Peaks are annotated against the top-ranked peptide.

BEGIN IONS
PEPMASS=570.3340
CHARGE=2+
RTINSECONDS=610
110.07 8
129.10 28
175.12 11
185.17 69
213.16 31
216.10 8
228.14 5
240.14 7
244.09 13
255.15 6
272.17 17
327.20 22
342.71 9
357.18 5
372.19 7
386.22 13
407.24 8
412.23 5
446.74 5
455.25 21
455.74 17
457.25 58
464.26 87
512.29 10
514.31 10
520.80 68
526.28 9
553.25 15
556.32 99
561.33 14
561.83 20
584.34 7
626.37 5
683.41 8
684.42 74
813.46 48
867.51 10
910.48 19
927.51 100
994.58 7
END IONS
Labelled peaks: y1 +R (175.12), y2 +P (272.17), y3 +N (386.22), y4 +A (457.25), y5 +V (556.32), y6 +K (684.42), y6(2+) (342.71), y7 +E (813.46), y7(2+) (407.24), y8 +N (927.51), y8(2+) (464.26), y9(2+) +L (520.80), b2 +VL (213.16), b3 +N (327.20), b5 +EK (584.34), b6 +V (683.41), y2-17 (255.15), y8-17 (910.48), y8-18(2+) (455.25), y8-17(2+) (455.74), y9-17(2+) (512.29), a2 (185.17), p-18(2+) (561.33), internal-NE-28 (216.10), internal-LN (228.14), internal-NE (244.09), internal-LNE (357.18), internal-NEK (372.19)
Top hit: VLNEKVANPR
Confidence in the match: high, 99%
Modifications: none
Chemical formula: C49H86N16O15
Share of listed intensity explained: 87%
Backbone bonds with an ion: 9 of 9
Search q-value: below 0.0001
Protein match: Uncharacterized protein (SAMN02745219_02499, A0A1M6J456)

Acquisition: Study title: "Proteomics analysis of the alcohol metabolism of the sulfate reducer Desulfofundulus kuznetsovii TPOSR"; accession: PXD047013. The sample was taken from Desulfofundulus sp. TPOSR. Proteins were cut into peptides with trypsin. Spectra were recorded on Orbitrap Exploris 480 using HCD fragmentation.